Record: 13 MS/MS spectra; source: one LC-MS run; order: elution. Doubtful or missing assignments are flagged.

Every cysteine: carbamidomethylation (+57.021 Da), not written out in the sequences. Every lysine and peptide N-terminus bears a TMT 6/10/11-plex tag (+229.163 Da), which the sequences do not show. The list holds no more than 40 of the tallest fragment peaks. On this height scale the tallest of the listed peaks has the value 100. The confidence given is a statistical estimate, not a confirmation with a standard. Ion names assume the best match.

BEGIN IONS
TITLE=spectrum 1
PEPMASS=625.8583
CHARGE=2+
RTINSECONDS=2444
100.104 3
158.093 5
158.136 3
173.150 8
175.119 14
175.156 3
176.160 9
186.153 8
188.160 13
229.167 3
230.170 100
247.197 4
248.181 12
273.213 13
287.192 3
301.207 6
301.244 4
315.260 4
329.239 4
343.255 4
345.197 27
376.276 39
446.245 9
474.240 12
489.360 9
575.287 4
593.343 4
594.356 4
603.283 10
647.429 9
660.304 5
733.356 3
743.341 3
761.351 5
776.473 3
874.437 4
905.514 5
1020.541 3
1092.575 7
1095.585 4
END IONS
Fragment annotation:
* 376.28 = y1 +K
* 489.36 = y2 +L
* 647.43 = y4 +GT
* 776.47 = y5 +E
* 905.51 = y6 +E
* 345.20 = b1 +D
* 474.24 = b2 +E
* 603.28 = b3 +E
* 660.30 = b4 +G
* 761.35 = b5 +T
* 874.44 = b6 +L
* 743.34 = b5-H2O
* 446.25 = a2
* 575.29 = a3
* 733.36 = a5
* 230.17 = intact tag
First choice: DEEGTLK selected as M+1, 99%
Molecular formula: C48[13C]8H94N10[15N]2O19 | Monoisotopic mass: 1248.6967 Da | Cleavages seen: 6 of 6 | Order taken from the database: none

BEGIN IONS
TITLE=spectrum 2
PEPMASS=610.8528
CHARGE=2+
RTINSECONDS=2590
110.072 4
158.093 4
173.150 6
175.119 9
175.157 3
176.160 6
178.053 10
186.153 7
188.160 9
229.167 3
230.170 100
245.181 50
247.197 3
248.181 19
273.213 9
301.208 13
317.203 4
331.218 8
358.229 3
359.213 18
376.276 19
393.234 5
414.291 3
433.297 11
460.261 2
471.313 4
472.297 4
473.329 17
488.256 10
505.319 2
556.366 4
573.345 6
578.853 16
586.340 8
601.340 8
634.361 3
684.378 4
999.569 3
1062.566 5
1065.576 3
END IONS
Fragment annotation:
* 376.28 = y1 +K
* 433.30 = y2 +G
* 359.21 = b1 +E
* 472.30 = b2 +I
* 601.34 = b3 +E
* 331.22 = a1
* 573.35 = a3
* 230.17 = intact tag
First choice: EIEADGK selected as M+1, 80% or ALGDEEK selected as M+1, 15%
The fragments do not clearly separate these candidates.

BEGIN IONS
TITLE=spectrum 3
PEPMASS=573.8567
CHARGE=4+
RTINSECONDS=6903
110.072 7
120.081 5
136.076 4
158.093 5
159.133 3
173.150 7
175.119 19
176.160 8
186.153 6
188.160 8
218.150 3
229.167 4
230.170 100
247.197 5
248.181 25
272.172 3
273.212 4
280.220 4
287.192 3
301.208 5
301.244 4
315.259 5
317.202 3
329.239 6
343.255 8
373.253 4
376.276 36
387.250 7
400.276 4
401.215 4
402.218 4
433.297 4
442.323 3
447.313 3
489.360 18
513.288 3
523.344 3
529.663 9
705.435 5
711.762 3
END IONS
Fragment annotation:
* 376.28 = y1 +K
* 489.36 = y2 +L
* 705.44 = y4 +TD
* 387.25 = b3++ +KGE
* 529.66 = b8+++
* 402.22 = y5-NH3++
* 230.17 = intact tag
First choice: KGELEKVDTDLK selected as M+1, 60% or something else, 40%

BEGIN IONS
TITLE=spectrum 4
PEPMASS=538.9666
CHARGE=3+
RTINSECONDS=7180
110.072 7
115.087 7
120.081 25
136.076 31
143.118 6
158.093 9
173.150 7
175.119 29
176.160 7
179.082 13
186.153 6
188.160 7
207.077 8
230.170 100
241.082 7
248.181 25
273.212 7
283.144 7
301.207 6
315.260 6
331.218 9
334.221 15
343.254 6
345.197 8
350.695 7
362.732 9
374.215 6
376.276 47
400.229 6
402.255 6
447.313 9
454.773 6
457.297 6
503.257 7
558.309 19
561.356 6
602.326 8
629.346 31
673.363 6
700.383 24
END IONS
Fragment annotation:
* 175.12 = y1 +R
* 374.22 = y3 +QA
* 503.26 = y4 +E
* 602.33 = y5 +V
* 673.36 = y6 +A
* 301.21 = b1 +A
* 558.31 = b4 +AGE
* 629.35 = b5 +A
* 700.38 = b6 +A
* 158.09 = y1-NH3
* 273.21 = a1
* 230.17 = intact tag
First choice: AAGEAAVAAAVEQAR selected as M+1, 99%
Molecular formula: C65[13C]4H117N20[15N]O23 | Monoisotopic mass: 1612.8736 Da | Cleavages seen: 9 of 14 | Order taken from the database: A2-E4, V7-A9, Q13-A14

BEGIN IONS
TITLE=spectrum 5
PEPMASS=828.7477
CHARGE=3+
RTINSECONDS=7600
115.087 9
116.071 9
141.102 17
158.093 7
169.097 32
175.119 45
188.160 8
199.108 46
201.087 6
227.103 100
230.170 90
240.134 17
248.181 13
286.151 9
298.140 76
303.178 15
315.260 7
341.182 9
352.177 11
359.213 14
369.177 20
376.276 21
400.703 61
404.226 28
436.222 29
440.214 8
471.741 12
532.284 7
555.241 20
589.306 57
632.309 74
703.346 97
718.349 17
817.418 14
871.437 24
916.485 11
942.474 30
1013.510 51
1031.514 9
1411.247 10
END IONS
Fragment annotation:
* 175.12 = y1 +R
* 303.18 = y2 +Q
* 404.23 = y3 +T
* 532.28 = y4 +Q
* 589.31 = y5 +G
* 718.35 = y6 +E
* 817.42 = y7 +V
* 916.49 = y8 +V
* 1031.51 = y9 +D
* 359.21 = b1 +E
* 632.31 = b4 +TGD
* 703.35 = b5 +A
* 871.44 = b7 +PA
* 942.47 = b8 +A
* 1013.51 = b9 +A
* 158.09 = y1-NH3
* 286.15 = y2-NH3
* 400.70 = y7-NH3++
* 141.10 = int AP-CO
* 169.10 = int AP
* 199.11 = int PE-CO
* 201.09 = int EA
* 227.10 = int PE
* 240.13 = int APA
* 298.14 = int APE
* 369.18 = int AAPE
* 440.21 = int PEAAA
* 555.24 = int PEAAAD
* 230.17 = intact tag
First choice: ETGDAPAAAPEAAADVVEGQTQR selected as M+1, 99%
Molecular formula: C100[13C]4H168N29[15N]O40 | Monoisotopic mass: 2482.2139 Da | Cleavages seen: 15 of 22 | Order taken from the database: T2-D4, P6-A7, P10-A14

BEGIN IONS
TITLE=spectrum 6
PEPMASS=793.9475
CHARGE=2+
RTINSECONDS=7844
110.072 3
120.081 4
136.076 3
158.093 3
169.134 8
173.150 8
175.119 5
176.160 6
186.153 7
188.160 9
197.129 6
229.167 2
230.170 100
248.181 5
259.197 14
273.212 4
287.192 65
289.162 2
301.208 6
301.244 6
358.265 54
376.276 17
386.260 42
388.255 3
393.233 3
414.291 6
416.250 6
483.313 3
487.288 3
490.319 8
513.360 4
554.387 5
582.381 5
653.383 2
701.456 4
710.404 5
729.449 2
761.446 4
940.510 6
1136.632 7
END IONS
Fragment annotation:
* 376.28 = y1 +K
* 490.32 = y2 +N
* 653.38 = y3 +Y
* 710.40 = y4 +G
* 287.19 = b1 +G
* 386.26 = b2 +V
* 483.31 = b3 +P
* 582.38 = b4 +V
* 729.45 = b5 +F
* 940.51 = y6-CH4SO
* 1136.63 = y8-CH4SO
* 259.20 = a1
* 358.27 = a2
* 554.39 = a4
* 701.46 = a5
* 761.45 = p-CH4SO++
* 169.13 = int VP-CO
* 197.13 = int VP
* 120.08 = imm(F)
* 136.08 = imm(Y)
* 230.17 = intact tag
First choice: GVPVFM(ox)GYNK selected as M+1, 99%
Molecular formula: C68[13C]8H118N14[15N]2O18S | Monoisotopic mass: 1584.8740 Da | Cleavages seen: 9 of 9 | Order taken from the database: none

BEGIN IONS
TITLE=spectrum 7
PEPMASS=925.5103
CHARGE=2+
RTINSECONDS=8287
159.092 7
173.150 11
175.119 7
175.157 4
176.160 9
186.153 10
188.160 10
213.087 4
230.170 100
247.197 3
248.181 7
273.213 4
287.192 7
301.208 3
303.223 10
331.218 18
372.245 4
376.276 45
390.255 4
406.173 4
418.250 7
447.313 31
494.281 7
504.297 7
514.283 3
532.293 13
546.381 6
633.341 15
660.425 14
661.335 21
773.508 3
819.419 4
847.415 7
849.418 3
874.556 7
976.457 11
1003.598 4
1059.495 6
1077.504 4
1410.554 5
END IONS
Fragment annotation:
* 376.28 = y1 +K
* 447.31 = y2 +A
* 546.38 = y3 +V
* 660.43 = y4 +N
* 773.51 = y5 +I
* 874.56 = y6 +T
* 1003.60 = y7 +E
* 331.22 = b1 +T
* 418.25 = b2 +S
* 532.29 = b3 +N
* 661.34 = b4 +E
* 847.42 = b5 +W
* 976.46 = b6 +E
* 1077.50 = b7 +T
* 514.28 = b3-H2O
* 1059.50 = b7-H2O
* 303.22 = a1
* 390.26 = a2
* 504.30 = a3
* 633.34 = a4
* 819.42 = a5
* 159.09 = imm(W)
* 230.17 = intact tag
First choice: TSNEWETINVAK, 99%
Molecular formula: C76[13C]8H134N18[15N]2O26 | Monoisotopic mass: 1848.9987 Da | Precursor mass error: +4.0 ppm | Cleavages seen: 11 of 11 | Order taken from the database: none

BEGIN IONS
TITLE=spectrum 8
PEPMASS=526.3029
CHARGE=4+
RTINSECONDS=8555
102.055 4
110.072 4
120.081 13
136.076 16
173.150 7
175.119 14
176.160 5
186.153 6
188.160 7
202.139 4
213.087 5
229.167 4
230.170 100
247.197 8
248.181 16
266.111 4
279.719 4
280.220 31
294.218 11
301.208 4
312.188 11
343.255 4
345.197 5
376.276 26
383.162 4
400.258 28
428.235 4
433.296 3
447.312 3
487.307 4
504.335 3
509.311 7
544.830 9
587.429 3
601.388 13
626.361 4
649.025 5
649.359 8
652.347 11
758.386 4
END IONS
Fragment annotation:
* 376.28 = y1 +K
* 504.34 = y2 +Q
* 601.39 = y3 +P
* 652.35 = y9++
* 758.39 = y11++ +PD
* 587.43 = b1 +K
* 294.22 = b1++
* 400.26 = b3++ +PD
* 509.31 = b5++ +FA
* 544.83 = b6++ +A
* 626.36 = b7++ +Y
* 487.31 = y2-NH3
* 120.08 = imm(F)
* 136.08 = imm(Y)
* 230.17 = intact tag
First choice: KPDFAAYVEPQK, carrying a sodium ion in place of a proton (+21.982 Da) at an undetermined site, 90%

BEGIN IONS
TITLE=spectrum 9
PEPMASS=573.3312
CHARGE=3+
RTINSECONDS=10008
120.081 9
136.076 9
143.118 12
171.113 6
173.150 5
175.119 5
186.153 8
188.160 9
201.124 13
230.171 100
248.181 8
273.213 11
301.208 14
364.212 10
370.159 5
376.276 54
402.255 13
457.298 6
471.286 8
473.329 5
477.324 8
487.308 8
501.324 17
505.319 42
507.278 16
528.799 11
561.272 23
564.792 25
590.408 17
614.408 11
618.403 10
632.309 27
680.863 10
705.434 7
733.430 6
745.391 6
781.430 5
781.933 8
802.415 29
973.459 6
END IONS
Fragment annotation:
* 376.28 = y1 +K
* 477.32 = y2 +T
* 590.41 = y3 +L
* 705.43 = y4 +D
* 301.21 = b1 +A
* 402.26 = b2 +T
* 501.32 = b3 +V
* 614.41 = b4 +I
* 273.21 = a1
* 473.33 = a3
* 136.08 = imm(Y)
* 230.17 = intact tag
First choice: ATVIVYDDLTK and a sodium ion in place of a proton (+21.982 Da), position not fixed by the fragments, 90%

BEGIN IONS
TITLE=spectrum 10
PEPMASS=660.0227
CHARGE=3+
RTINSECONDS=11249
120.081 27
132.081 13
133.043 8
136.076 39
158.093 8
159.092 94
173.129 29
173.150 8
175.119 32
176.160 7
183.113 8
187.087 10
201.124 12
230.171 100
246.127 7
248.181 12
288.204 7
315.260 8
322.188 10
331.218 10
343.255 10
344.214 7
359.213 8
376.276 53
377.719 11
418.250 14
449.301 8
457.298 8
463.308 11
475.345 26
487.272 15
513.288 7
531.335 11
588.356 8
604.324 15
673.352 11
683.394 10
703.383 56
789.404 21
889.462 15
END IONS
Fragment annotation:
* 175.12 = y1 +R
* 288.20 = y2 +L
* 604.32 = y5 +GCV
* 789.40 = y7 +GQ
* 331.22 = b1 +T
* 418.25 = b2 +S
* 531.34 = b3 +I
* 588.36 = b4 +G
* 703.38 = b5 +D
* 889.46 = b6 +W
* 158.09 = y1-NH3
* 133.04 = imm(C(cam))
* 159.09 = imm(W)
* 230.17 = intact tag
First choice: TSIGDWVTVGQGCVLR selected as M+1, 99%
Molecular formula: C83[13C]4H142N23[15N]O26S | Monoisotopic mass: 1976.0352 Da | Cleavages seen: 10 of 15 | Order taken from the database: V7-V9, G10-Q11, G12-V14

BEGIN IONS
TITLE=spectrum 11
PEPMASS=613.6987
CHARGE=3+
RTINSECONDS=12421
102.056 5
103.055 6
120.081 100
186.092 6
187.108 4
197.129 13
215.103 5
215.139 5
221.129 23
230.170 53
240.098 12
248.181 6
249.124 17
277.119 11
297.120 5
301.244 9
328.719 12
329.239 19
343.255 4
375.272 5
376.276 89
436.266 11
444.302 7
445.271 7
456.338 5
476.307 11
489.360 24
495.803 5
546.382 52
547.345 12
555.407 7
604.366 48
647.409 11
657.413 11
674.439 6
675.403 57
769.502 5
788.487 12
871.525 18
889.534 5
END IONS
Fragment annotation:
* 376.28 = y1 +K
* 489.36 = y2 +L
* 546.38 = y3 +G
* 674.44 = y4 +Q
* 329.24 = b1 +V
* 476.31 = b2 +F
* 547.35 = b3 +A
* 604.37 = b4 +G
* 675.40 = b5 +A
* 788.49 = b6 +L
* 889.53 = b7 +T
* 657.41 = y4-NH3
* 871.53 = b7-H2O
* 301.24 = a1
* 647.41 = a5
* 197.13 = int LT-H2O
* 215.14 = int LT
* 221.13 = int TF-CO
* 249.12 = int TF
* 277.12 = int FE
* 102.06 = imm(E)
* 120.08 = imm(F)
* 230.17 = intact tag
First choice: VFAGALTFEQGLK, 99%
Molecular formula: C81[13C]8H141N17[15N]2O22 | Monoisotopic mass: 1838.0708 Da | Precursor mass error: +1.9 ppm | Cleavages seen: 11 of 12 | Order taken from the database: F8-E9

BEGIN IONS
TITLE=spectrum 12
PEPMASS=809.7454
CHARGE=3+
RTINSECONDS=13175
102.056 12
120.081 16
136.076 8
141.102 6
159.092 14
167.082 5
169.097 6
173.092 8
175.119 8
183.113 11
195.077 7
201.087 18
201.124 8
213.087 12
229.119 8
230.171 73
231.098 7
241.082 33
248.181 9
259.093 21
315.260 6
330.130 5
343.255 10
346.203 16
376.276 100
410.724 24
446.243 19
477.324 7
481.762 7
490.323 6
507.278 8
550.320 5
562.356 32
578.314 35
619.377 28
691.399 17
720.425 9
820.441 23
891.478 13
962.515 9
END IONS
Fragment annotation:
* 376.28 = y1 +K
* 562.36 = y2 +W
* 619.38 = y3 +G
* 720.43 = y4 +T
* 507.28 = b2 +YN
* 578.31 = b3 +A
* 691.40 = b4 +I
* 820.44 = b5 +E
* 891.48 = b6 +A
* 962.52 = b7 +A
* 550.32 = a3
* 173.09 = int EA-CO
* 201.09 = int EA
* 201.12 = int EV-CO
* 213.09 = int ET-H2O
* 229.12 = int EV
* 231.10 = int ET
* 241.08 = int EE-H2O
* 259.09 = int EE
* 330.13 = int AEE
* 102.06 = imm(E)
* 136.08 = imm(Y)
* 159.09 = imm(W)
* 230.17 = intact tag
First choice: YNAIEAAEEVEEETGWK selected as M+1, 99%
Molecular formula: C102[13C]8H166N22[15N]2O37 | Monoisotopic mass: 2425.2055 Da | Cleavages seen: 10 of 16 | Order taken from the database: Y1-N2, E8-E13

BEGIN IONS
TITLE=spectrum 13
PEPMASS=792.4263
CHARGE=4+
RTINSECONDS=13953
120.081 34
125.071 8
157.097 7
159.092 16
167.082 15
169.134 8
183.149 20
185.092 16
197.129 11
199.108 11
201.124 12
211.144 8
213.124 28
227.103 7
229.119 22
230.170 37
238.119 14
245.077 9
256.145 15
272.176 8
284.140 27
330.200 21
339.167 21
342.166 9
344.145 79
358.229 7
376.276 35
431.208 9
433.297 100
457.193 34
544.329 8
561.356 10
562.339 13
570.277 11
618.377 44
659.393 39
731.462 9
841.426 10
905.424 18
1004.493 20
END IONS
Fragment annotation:
* 376.28 = y1 +K
* 433.30 = y2 +G
* 561.36 = y3 +Q
* 618.38 = y4 +G
* 731.46 = y5 +L
* 358.23 = b1 +Q
* 905.42 = b6
* 1004.49 = b7 +V
* 544.33 = y3-NH3
* 841.43 = b6-CH4SO
* 431.21 = int PWF
* 120.08 = imm(F)
* 159.09 = imm(W)
* 230.17 = intact tag
First choice: QM(ox)LDGDVPSATLTTVVEPWFLGQGK selected as M+3, 90%
Molecular formula: C137[13C]8H229N31[15N]2O43S | Monoisotopic mass: 3162.6677 Da | Cleavages seen: 8 of 24 | Order taken from the database: M2-D6, P8-F20

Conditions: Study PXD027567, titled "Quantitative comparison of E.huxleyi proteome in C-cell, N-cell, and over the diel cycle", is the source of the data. Species: Emiliania huxleyi. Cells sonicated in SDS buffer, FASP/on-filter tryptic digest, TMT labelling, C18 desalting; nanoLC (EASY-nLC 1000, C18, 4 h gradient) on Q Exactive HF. Enzymatic digestion was performed using trypsin. Spectra from Q Exactive HF, fragmentation method HCD.